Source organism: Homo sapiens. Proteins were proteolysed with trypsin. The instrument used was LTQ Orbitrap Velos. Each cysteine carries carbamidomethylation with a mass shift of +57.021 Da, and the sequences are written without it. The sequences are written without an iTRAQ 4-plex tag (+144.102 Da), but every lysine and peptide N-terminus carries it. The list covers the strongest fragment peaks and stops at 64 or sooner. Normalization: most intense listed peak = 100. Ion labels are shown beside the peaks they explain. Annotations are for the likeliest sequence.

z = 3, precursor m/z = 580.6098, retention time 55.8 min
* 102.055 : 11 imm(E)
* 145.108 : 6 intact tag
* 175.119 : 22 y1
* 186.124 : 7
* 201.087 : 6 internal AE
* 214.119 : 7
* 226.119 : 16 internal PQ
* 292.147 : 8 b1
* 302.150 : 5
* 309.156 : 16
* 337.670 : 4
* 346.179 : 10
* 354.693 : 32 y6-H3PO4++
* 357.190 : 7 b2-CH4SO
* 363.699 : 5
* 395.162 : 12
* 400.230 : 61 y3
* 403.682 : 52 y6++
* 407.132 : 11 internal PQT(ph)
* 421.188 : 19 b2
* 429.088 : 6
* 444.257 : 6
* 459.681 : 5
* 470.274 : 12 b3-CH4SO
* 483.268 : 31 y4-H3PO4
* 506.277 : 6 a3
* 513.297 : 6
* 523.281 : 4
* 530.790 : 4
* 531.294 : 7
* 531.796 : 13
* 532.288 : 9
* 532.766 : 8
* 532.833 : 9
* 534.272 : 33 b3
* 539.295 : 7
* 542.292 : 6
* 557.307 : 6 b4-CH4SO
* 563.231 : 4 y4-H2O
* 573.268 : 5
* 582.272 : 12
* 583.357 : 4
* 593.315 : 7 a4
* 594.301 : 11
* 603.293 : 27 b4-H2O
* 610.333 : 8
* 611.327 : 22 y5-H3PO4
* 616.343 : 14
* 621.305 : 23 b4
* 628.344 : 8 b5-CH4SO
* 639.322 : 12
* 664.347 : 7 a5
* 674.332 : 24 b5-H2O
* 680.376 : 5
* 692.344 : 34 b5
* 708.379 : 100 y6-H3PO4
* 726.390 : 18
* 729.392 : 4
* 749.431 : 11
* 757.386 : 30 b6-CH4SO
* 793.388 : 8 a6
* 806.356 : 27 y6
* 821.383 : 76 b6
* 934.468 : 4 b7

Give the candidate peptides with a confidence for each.
* M(ox)EISAELPQT(ph)PQR	high

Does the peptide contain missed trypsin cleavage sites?
No.

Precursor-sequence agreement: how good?
Calculated m/z 580.6100 implies an error of -0.4 ppm.